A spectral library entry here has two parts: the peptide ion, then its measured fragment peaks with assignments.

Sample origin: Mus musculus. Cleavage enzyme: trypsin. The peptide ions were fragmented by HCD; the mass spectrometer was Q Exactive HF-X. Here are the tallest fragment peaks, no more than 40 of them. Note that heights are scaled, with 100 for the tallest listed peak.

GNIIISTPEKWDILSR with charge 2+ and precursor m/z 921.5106
129.102 ... 35
136.076 ... 23
147.113 ... 12
169.134 ... 11
172.072 ... 38 <b2>
175.119 ... 23 <y1>
226.119 ... 9
226.156 ... 10
244.167 ... 9
257.161 ... 25 <a3>
285.156 ... 100 <b3>
301.188 ... 7
351.203 ... 9
353.220 ... 9
358.211 ... 7 <y3-NH3>
370.246 ... 12 <a4>
398.241 ... 48 <b4>
485.278 ... 8
488.320 ... 19 <y4>
568.306 ... 9
572.311 ... 9 <y9²⁺>
618.323 ... 9
666.356 ... 11 <y11²⁺>
718.362 ... 7
722.897 ... 7 <y12²⁺>
723.385 ... 8
779.442 ... 12 <y13²⁺>
779.934 ... 8
789.426 ... 12 <y6>
893.420 ... 13
904.460 ... 8
912.487 ... 7
1035.533 ... 8
1143.615 ... 65 <y9>
1244.646 ... 19
1331.694 ... 67 <y11>
1444.778 ... 46 <y12>
1469.684 ... 7
1557.839 ... 8
1558.835 ... 9
Assignment confidence: high, 99%

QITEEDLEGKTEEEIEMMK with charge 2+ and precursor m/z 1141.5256
197.129 ... 9
214.155 ... 31 <a2>
231.098 ... 9 <internal TE>
242.150 ... 16 <b2>
278.153 ... 22 <y2>
326.171 ... 10 <b3-NH3>
343.198 ... 7 <b3>
360.140 ... 8 <internal TEE>
409.193 ... 26 <y3>
437.202 ... 6
454.230 ... 7 <b4-H2O>
455.213 ... 9 <b4-NH3>
475.166 ... 10 <internal TEED>
538.237 ... 21 <y4>
584.256 ... 7 <b5-NH3>
651.320 ... 11 <y5>
698.297 ... 10 <b6-H2O>
699.284 ... 15 <b6-NH3>
716.308 ... 11 <b6>
717.300 ... 6
780.361 ... 8 <y6>
812.372 ... 6 <b7-NH3>
829.391 ... 6 <b7>
909.402 ... 8 <y7>
916.423 ... 8
940.427 ... 7 <b8-H2O>
958.434 ... 7 <b8>
1020.952 ... 24 <y17²⁺>
1038.446 ... 7 <y8>
1132.534 ... 42
1133.016 ... 100 <precursor-NH3²⁺>
1267.591 ... 8 <y10>
1324.613 ... 37 <y11>
1453.654 ... 22 <y12>
1566.741 ... 13 <y13>
1681.767 ... 13 <y14>
1810.823 ... 9 <y15>
1811.801 ... 7
1939.854 ... 6 <y16>
2040.895 ... 11 <y17>
Assignment confidence: high, 99%